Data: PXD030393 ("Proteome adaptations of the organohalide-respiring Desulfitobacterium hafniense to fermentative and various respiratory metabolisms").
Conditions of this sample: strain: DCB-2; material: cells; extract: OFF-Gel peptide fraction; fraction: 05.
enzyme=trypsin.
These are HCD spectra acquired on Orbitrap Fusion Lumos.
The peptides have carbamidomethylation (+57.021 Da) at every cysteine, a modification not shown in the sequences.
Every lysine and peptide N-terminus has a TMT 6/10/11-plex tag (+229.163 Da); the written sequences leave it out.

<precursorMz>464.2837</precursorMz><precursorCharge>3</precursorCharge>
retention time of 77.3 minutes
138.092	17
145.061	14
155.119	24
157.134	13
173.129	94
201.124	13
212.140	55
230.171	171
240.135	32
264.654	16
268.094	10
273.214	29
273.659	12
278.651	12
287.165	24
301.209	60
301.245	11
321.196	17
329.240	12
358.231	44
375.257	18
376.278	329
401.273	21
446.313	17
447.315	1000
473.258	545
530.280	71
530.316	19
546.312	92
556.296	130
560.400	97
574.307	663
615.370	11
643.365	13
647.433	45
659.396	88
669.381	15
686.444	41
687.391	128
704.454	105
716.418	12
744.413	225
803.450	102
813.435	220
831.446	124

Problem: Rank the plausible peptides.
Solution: AGDTLGSIAK
ID confidence: very high, 99%

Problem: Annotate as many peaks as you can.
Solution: 145.061 (internal GS) | 173.129 (internal SI-28) | 201.124 (internal SI) | 230.171 (intact tag) | 273.214 (a1) | 301.209 (b1) | 358.231 (b2) | 376.278 (y1) | 447.315 (y2) | 473.258 (b3) | 546.312 (a4) | 556.296 (b4-18) | 560.400 (y3) | 574.307 (b4) | 647.433 (y4) | 659.396 (a5) | 669.381 (b5-18) | 686.444 (y5-18) | 687.391 (b5) | 704.454 (y5) | 716.418 (a6) | 744.413 (b6) | 803.450 (a7) | 813.435 (b7-18) | 831.446 (b7)

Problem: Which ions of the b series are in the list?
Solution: b1, b2, b3, b4, b5, b6 and b7.

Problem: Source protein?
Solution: Peptidoglycan-binding LysM (Dhaf_2273, B8FSU3), residues 501 to 510.